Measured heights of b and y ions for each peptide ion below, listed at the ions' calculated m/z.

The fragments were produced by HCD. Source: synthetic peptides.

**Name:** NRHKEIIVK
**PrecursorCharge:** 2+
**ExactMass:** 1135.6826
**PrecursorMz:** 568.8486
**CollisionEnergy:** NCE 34
 mass/charge     I(rel) %          ion
     147.113           76           y1
     246.181           67           y2
     268.656            7         b4++
     271.151           16           b2
     333.178           36         b5++
     359.265           15           y3
     389.720          100         b6++
     408.210           12           b3
     446.262           90         b7++
     472.349           10           y4
     495.796           56         b8++
     536.305           14           b4
     601.392            4           y5
     665.348           54           b5
     729.487            2           y6
     778.432           49           b6
     866.546            6           y7
     891.516           57           b7
     990.584           30           b8

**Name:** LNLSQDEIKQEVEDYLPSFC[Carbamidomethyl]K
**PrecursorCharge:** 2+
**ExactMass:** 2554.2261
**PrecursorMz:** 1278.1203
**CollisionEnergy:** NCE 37
 mass/charge     I(rel) %          ion
     147.113            4           y1
     228.134           43           b2
     307.143           46           y2
     341.218           10           b3
     428.250            4           b4
     454.212           23           y3
     541.244           14           y4
     556.309            2           b5
     638.297          100           y5
     671.336            4           b6
     751.381           12           y6
     800.378            7           b7
     821.893            1        y13++
     878.435            1        y14++
     913.463            3           b8
     914.444            7           y7
    1029.471            4           y8
    1158.514            3           y9
    1169.616            4          b10
    1257.582            2          y10
    1298.659            3          b11
    1386.625            2          y11
    1642.778            2          y13

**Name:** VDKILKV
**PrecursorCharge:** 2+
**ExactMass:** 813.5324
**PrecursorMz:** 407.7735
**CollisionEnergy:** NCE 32
 mass/charge     I(rel) %          ion
     118.086           36           y1
     215.103           27           b2
     246.181           65           y2
     300.726           28         y5++
     343.198           19           b3
     349.234           18         b6++
     358.239           45         y6++
     359.265           46           y3
     456.282           56           b4
     472.349           31           y4
     569.366           27           b5
     600.444           48           y5
     697.461            9           b6
     715.471          100           y6

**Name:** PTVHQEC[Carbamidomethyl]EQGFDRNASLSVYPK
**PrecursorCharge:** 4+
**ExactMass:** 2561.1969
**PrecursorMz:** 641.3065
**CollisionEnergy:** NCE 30
 mass/charge     I(rel) %          ion
     147.113           11           y1
     199.108            5           b2
     218.121            2         b4++
     244.166          100           y2
     282.150           18         b5++
     346.672           18         b6++
     407.229           29           y3
     426.687           20         b7++
     435.235           17           b4
     466.245            2       y12+++
     491.208           20         b8++
     506.297            2           y4
     555.238           15         b9++
     563.294            9           b5
     566.914            1       b14+++
     567.817            7        y10++
     590.594            4       b15+++
     593.329           16           y5
     619.604            6       b16+++
     625.330            8        y11++
     686.310            2       b18+++
     692.336           14           b6
     698.865           13        y12++
     706.413            8           y6
     709.997            1       y18+++
     727.375           82        y13++
     755.683           15       y19+++
     788.706           10       y20+++
     791.405           37        y14++
     793.445            6           y7
     822.389           17       y21+++
     849.868            2        b14++
     852.367            8           b7
     855.926           16        y15++
     885.387           10        b15++
     928.903           11        b16++
     935.941           15        y16++
     981.409           13           b8
     985.445            7        b17++
    1000.463            7        y17++
    1028.961           11        b18++
    1064.492            9        y18++
    1078.495            5        b19++
    1182.556            2        y20++

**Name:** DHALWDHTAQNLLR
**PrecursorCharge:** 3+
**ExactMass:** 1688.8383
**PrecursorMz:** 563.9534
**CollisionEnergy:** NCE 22
 mass/charge     I(rel) %          ion
     175.119            2           y1
     253.093           44           b2
     324.130           15           b3
     437.214            5           b4
     438.193           20         b7++
     476.770            9         y8++
     488.717           17         b8++
     515.330            2           y4
     524.236            8         b9++
     534.283            3         y9++
     588.265            3        b10++
     627.323           19        y10++
     643.389           12           y5
     645.286            2        b11++
     683.865           30        y11++
     714.426           20           y6
     719.383          100        y12++
     738.321            8           b6
     815.473           16           y7